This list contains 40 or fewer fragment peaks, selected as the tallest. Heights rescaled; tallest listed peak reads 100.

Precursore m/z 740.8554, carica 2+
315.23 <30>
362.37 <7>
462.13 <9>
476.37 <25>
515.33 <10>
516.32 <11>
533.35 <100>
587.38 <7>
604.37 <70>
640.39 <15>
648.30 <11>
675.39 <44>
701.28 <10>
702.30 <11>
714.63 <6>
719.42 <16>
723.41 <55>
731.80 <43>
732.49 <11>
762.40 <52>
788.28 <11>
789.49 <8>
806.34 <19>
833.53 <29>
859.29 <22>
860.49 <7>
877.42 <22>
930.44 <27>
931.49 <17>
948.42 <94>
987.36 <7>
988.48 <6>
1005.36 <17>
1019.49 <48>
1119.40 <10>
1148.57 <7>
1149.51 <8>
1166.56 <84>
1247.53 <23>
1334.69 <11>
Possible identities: {"NSIFADASAAGNQSK": "99%"}
Elemental formula: C61H97N19O24
Precursor error: +0.6 ppm
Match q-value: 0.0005
Protein match: Sec translocon accessory complex subunit YajC (yajC, A0A0P0FGI8)
Species: Bacteroides thetaiotaomicron
Observed mass: 1479.696 Da
Order not shown by the fragments: N1-S2, A10-G11
Identified fragments: 315.23 = b3; 362.37 = y3; 462.13 = b4; 476.37 = y4; 515.33 = b5-H2O or y5-H2O; 516.32 = b5-NH3 or y5-NH3; 533.35 = b5 or y5; 587.38 = y6-NH3; 604.37 = y6; 640.39 = y13²⁺; 648.30 = b6; 675.39 = y7; 701.28 = b7-H2O; 702.30 = b7-NH3; 719.42 = b7; 731.80 = parent-H2O²⁺; 762.40 = y8; 806.34 = b8; 833.53 = y9; 877.42 = b9; 930.44 = b10-H2O or y10-H2O; 948.42 = y10; 987.36 = b11-H2O; 1005.36 = b11; 1019.49 = y11; 1119.40 = b12; 1148.57 = y12-H2O; 1149.51 = y12-NH3; 1166.56 = y12; 1247.53 = b13; 1334.69 = b14

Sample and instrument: Organism of origin: Bacteroides thetaiotaomicron. Recorded for this sample: strain: 3731. The peptides result from digestion with trypsin. MS instrument: LTQ Orbitrap Classic | fragmentation: CID. Expect fragment mass errors of up to 0.5 m/z.